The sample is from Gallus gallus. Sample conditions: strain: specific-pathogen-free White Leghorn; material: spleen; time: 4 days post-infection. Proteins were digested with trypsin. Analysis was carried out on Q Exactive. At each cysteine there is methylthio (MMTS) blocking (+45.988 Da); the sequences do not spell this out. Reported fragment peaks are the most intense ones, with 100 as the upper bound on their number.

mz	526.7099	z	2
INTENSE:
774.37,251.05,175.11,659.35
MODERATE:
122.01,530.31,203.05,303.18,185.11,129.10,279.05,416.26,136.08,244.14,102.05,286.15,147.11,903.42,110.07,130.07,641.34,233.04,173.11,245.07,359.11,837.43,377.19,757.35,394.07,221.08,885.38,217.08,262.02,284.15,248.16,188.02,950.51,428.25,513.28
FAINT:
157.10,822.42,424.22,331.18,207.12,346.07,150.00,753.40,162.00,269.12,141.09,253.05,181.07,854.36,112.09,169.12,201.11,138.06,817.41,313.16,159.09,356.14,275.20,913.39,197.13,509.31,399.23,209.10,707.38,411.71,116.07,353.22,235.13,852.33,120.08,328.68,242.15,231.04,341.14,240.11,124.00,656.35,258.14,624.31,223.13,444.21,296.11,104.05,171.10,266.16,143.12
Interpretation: CEDENIQR, probability 0.99
Modified residues: only the fixed ones | Formula: C39H65N13O17S2 | Monoisotopic mass: 1051.4063 Da | Error: -1.0 ppm | Share of listed intensity explained: 44% | Backbone bonds with an ion: 6 of 7 | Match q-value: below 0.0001 | Observed mass: 1051.405 Da | Stretches of unproven order: Q7-R8
Peak annotations: imm(R-17) at 112.09, a1 at 122.01, internal IQ at 242.15, a2 at 251.05, y2-17 at 286.15, y2 at 303.18, b3 at 394.07, y3-17 at 399.23, y3 at 416.26, y4-17 at 513.28, y4 at 530.31, y5-18 at 641.34, y5 at 659.35, y6-17 at 757.35, y6 at 774.37, y7 at 903.42